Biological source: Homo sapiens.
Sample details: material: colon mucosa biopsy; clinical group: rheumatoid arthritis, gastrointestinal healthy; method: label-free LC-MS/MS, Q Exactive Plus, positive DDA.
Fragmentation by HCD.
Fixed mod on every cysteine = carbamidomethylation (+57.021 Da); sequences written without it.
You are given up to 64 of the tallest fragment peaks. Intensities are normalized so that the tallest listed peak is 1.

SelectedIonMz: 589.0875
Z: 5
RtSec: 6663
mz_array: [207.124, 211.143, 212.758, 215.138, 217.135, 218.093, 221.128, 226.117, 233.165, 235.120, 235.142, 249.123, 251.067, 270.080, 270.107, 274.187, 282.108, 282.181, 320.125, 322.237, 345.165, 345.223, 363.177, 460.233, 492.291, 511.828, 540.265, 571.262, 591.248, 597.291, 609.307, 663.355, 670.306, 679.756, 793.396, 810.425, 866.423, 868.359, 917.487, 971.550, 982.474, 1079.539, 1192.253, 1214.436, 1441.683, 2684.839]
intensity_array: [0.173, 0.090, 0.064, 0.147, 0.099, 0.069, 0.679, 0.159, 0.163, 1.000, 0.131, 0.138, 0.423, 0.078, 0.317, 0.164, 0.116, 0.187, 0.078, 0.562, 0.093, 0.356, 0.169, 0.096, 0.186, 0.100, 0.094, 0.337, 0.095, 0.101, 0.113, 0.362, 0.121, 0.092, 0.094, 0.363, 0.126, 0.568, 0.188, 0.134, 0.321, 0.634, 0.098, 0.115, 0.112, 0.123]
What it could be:
#1 ESTGPHYNPLAVPHPQHPGDFGNFAVR - 90%
PTMs: none
Protein match: Extracellular superoxide dismutase [Cu-Zn] (SOD3, P08294)
Protein's organism: Homo sapiens
Measured neutral mass: 2940.401 Da
Residues the ladder does not order: E1-H14, P15-H17, G19-D20, G22-N23, V26-R27
Explained peaks: {"internal-PGD": 270.107, "y2": 274.187, "internal-PLA": 282.181, "internal-GDF": 320.125, "y3": 345.223, "internal-HPQ": 363.177, "y4": 492.291, "y10++": 540.265, "b6-H2O": 591.248, "internal-PHPQH": 597.291, "y6": 663.355, "y7-NH3": 793.396, "y7": 810.425, "b8-H2O": 868.359, "y9": 982.474, "y13": 1441.683}